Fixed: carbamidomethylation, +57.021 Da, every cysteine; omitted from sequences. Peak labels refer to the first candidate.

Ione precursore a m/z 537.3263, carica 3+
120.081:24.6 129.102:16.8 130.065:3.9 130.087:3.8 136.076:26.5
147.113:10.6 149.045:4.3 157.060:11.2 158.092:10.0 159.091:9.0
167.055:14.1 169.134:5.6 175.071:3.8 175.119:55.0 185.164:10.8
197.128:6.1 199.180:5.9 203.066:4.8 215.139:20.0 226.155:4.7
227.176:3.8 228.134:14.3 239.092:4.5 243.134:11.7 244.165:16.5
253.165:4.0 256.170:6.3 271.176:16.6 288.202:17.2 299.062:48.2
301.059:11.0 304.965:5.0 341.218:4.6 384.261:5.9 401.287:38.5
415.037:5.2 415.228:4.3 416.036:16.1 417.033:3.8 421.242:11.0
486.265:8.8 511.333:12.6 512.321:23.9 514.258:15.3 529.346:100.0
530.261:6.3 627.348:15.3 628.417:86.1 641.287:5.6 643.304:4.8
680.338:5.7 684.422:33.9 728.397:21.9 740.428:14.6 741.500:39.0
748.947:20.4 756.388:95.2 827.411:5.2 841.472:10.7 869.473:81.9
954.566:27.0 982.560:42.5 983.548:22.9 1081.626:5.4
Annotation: 158.09: y1-NH3; 175.12: y1; 199.18: internal IL-CO; 215.14: a2; 227.18: internal IL; 228.13: internal VQ; 243.13: b2; 271.18: y2-NH3; 288.20: y2; 341.22: internal LVQ; 384.26: y3-NH3; 401.29: y3; 511.33: y4-H2O; 512.32: b4; 514.26: internal ELRD; 529.35: y4; 627.35: b5; 628.42: y5; 684.42: y11(2+); 728.40: a6; 740.43: y12-NH3(2+); 741.50: y6; 748.95: y12(2+); 756.39: b6; 869.47: b7; 954.57: a8; 982.56: b8; 1081.63: b9
ID: IELRDEILVQLIR
Confidence: very strong
Matched intensity: 70%
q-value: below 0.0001
From protein: Uncharacterized protein (DPMN_102110, A0A9D4LJX8)
Protein positions: 1204-1216
Taxon: Dreissena polymorpha
Neutral mass: 1608.957 Da

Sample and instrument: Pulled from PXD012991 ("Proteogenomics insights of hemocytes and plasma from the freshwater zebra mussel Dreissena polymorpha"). Taxonomy: Dreissena polymorpha. Digestion: trypsin. Data were collected on Q Exactive.